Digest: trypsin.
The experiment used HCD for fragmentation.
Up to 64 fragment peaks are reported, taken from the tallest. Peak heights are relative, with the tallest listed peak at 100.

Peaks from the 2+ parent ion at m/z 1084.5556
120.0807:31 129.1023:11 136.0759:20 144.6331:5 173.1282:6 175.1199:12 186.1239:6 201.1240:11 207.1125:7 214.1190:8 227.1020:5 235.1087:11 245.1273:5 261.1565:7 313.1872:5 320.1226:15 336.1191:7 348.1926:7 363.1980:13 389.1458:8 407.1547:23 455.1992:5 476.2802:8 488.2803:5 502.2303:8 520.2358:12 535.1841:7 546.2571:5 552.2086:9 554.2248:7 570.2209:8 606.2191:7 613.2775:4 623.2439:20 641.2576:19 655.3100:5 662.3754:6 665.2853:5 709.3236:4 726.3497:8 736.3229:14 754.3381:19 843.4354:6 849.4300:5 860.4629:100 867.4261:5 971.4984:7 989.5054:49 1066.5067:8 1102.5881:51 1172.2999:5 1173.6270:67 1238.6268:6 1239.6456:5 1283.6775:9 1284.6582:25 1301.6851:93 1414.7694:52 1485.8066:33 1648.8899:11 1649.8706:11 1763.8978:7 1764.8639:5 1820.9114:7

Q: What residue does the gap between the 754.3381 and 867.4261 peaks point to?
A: Between the peaks lies a gap of 113.0880, matching leucine or isoleucine (L/I), for which the residue mass is 113.0841.

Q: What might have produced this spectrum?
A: ISFGDYAIQALEPTWLTSR, probability 0.99

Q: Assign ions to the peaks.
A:
120.08	imm(F)
136.08	imm(Y)
173.13	a2+
175.12	y1+
201.12	b2+
207.11	int SF-CO
227.10	int EP
235.11	int SF
245.13	y2-NH3+
313.19	int AIQ
320.12	int FGD
336.12	int GDY
348.19	b3+
363.20	y3+
407.15	int SFGD
476.28	y4+
502.23	b5-H2O+
520.24	b5+
665.29	b6-H2O+
726.35	a7+
736.32	b7-H2O+
754.34	b7+
843.44	y7-NH3+
860.46	y7+
867.43	b8+
971.50	y8-H2O+
989.51	y8+
1102.59	y9+
1173.63	y10+
1283.68	y11-H2O+
1284.66	y11-NH3+
1301.69	y11+
1414.77	y12+
1485.81	y13+
1648.89	y14+
1763.90	y15+
1820.91	y16+

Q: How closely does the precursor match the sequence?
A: Calc. m/z 1084.5548, error +0.8 ppm.

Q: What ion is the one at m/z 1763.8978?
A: The peak at m/z 1763.8978 is y15+: the last 15 residues (DYAIQALEPTWLTSR), charge 1+.